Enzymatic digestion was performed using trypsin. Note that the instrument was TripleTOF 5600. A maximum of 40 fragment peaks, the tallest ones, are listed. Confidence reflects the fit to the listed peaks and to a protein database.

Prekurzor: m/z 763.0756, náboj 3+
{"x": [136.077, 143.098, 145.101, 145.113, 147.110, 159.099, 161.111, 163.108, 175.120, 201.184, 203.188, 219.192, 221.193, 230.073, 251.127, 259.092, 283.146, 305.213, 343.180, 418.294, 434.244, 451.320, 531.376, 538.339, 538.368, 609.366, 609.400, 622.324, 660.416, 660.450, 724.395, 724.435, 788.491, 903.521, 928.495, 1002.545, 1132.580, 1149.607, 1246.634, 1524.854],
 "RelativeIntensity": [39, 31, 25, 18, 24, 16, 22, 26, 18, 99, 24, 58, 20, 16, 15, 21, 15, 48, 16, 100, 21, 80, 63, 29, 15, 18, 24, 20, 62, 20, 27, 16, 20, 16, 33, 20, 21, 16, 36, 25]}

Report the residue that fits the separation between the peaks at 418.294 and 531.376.
Gap 113.082: leucine or isoleucine (L/I), residue mass 113.084.

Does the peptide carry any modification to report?
Affirmative: an iTRAQ 8-plex tag on the N-terminus and an iTRAQ 8-plex tag on K15.

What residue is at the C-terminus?
Residue: lysine (K).

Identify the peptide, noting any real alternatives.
{"(itraq8)-LLEQDNDNLGFDASK(itraq8)": "near certain"}

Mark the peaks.
ion	m/z
y1 +K(itraq8)	451.320
y6	928.495
b1 +(itraq8)-L	418.294
b2 +L	531.376
b3 +E	660.416
b4 +Q	788.491
b5 +D	903.521
b7 +ND	1132.580
b8 +N	1246.634
tag ion	305.213

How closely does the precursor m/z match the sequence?
theoretical_mz=763.0724; error=+4.2 ppm.

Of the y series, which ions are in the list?
y1 and y6.

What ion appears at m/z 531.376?
Assignment for m/z 531.376: b2, i.e. the first 2 residues (LL), charge 1+.

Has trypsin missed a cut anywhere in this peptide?
Zero missed sites.